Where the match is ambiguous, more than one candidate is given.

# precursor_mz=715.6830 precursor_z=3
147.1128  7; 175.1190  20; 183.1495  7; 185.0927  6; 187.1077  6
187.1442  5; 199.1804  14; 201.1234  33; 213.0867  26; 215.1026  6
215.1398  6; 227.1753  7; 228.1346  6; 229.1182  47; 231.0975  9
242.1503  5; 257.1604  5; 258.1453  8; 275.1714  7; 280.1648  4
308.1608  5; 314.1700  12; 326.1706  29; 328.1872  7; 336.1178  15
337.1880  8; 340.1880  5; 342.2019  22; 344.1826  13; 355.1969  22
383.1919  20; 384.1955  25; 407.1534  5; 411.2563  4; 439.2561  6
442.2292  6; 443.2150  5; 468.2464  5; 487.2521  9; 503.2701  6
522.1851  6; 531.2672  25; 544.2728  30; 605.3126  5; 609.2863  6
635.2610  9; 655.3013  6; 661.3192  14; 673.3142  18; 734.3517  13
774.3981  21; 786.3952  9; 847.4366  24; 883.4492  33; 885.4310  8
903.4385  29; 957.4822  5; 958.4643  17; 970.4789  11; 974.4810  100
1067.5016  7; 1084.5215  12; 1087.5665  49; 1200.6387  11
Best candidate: DGYADIVDVLNSPLEGPDQK, probability 99%
PTMs: none | Error: -0.1 ppm | Bond coverage: 13 of 19 | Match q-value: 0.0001
Ion assignments:
  147.1128 y1
  257.1604 y2-18
  258.1453 y2-17
  275.1714 y2
  314.1700 internal VDV
  328.1872 internal DIV
  336.1178 b3
  340.1880 internal PLE
  407.1534 b4
  442.2292 y8^2
  443.2150 internal DIVD
  487.2521 y4
  522.1851 b5
  544.2728 y5
  609.2863 internal PLEGPD
  635.2610 b6
  655.3013 y6-18
  673.3142 y6
  786.3952 y7
  883.4492 y8
  970.4789 y9
  1067.5016 y10-17
  1084.5215 y10

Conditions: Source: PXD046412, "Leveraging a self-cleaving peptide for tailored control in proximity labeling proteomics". The material is from Homo sapiens. Sample details: material: cells; extract: streptavidin pull-down of biotinylated proteins. Peptides were produced with trypsin as the protease. Instrument | Q Exactive HF. Fragments with a clear isotope pattern were recalculated as singly charged ions.